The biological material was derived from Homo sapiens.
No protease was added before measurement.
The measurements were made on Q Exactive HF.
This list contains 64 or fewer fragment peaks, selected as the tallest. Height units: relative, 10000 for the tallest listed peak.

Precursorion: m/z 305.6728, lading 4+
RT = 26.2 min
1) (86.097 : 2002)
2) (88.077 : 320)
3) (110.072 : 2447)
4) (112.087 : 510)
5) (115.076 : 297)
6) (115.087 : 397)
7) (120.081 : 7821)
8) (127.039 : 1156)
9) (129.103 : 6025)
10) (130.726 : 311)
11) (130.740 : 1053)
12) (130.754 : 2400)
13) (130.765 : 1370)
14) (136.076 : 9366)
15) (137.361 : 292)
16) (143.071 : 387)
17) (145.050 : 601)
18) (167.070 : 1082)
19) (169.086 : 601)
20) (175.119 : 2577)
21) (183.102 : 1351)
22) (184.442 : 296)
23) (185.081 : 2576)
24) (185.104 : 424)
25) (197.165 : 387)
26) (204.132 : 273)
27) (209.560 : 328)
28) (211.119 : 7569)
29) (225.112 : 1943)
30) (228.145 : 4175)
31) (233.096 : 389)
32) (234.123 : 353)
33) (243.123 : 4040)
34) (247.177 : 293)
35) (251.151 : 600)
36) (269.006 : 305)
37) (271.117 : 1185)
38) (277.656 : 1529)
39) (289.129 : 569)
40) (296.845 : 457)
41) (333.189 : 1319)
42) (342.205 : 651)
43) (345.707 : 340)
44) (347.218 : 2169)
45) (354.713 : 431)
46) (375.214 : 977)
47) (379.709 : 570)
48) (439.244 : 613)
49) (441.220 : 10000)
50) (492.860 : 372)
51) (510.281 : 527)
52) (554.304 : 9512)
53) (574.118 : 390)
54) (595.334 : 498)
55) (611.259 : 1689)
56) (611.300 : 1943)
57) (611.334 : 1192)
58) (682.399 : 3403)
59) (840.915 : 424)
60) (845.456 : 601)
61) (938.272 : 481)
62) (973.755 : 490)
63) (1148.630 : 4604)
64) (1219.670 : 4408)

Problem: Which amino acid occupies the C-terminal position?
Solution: The residue is arginine (R).

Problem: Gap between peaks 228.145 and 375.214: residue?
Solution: The gap amounts to 147.069; the matching residue is phenylalanine (F) at residue mass 147.068.

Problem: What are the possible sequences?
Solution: ARFYKLHER (99%)

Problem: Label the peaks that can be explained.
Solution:
- 86.097: L/I immonium
- 110.072: H immonium
- 112.087: R-NH3 immonium
- 120.081: F immonium
- 136.076: Y immonium
- 175.119: y1
- 211.119: b2-NH3
- 228.145: b2
- 251.151: internal LH
- 277.656: y4++
- 333.189: y5-NH3++
- 347.218: a3
- 375.214: b3
- 441.220: y3
- 554.304: y4
- 595.334: internal RFYK
- 682.399: y5
- 845.456: y6
- 1148.630: y8
- 1219.670: precursor

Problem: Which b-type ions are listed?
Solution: b2 and b3.